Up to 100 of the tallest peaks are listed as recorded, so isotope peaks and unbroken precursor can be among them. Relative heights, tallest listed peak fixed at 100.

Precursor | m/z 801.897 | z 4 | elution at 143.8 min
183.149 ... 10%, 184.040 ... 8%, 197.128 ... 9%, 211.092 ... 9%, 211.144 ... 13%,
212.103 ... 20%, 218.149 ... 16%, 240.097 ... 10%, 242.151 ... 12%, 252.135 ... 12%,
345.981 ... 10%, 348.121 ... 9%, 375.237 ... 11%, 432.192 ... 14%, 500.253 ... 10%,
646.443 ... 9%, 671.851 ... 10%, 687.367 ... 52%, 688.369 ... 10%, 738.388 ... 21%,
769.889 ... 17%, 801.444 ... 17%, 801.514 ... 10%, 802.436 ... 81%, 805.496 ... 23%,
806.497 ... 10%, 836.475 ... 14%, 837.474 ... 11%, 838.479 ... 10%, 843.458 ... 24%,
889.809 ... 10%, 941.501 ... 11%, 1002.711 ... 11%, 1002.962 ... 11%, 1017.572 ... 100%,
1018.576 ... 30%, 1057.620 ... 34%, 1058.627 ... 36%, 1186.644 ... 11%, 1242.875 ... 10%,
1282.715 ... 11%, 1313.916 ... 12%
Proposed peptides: {"ATEAAM(ox)EALESPNIQLVSM(ox)ITEGVPEKDAK": "low, 60%", "none of these": "low, 40%"}
Observed mass: 3203.559 Da
Identified fragments: 687.367 is y6 | 843.458 is y8 | 218.149 is y2 | 1186.644 is y11 | 688.369 is y6 isotope

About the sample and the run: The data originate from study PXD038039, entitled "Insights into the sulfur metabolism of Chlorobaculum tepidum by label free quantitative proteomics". Taxonomy: Chlorobaculum tepidum TLS. Sample details: material: whole cell lysate; time: 40 hours post incubation. Proteins were cut into peptides with trypsin. Precursor fragmentation: HCD.